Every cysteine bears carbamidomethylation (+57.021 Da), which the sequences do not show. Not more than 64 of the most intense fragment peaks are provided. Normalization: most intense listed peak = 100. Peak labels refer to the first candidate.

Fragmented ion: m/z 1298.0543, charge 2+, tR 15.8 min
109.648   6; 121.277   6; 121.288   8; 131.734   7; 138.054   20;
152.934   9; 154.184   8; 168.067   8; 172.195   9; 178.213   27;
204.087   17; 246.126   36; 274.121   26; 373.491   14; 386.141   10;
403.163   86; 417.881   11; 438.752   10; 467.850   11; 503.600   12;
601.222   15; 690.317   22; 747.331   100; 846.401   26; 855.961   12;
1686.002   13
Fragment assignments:
mz,ion
246.126,a2
274.121,b2
403.163,b3
690.317,y6
747.331,y7
846.401,y8
Peptide: CLEWFYEYAGTDDVVGPEGMEK
P(correct): 0.60
Observed mass: 2594.094 Da

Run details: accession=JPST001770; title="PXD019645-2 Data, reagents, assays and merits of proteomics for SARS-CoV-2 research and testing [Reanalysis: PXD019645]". Proteins were cut into peptides with trypsin. The instrument used was Orbitrap Fusion Lumos.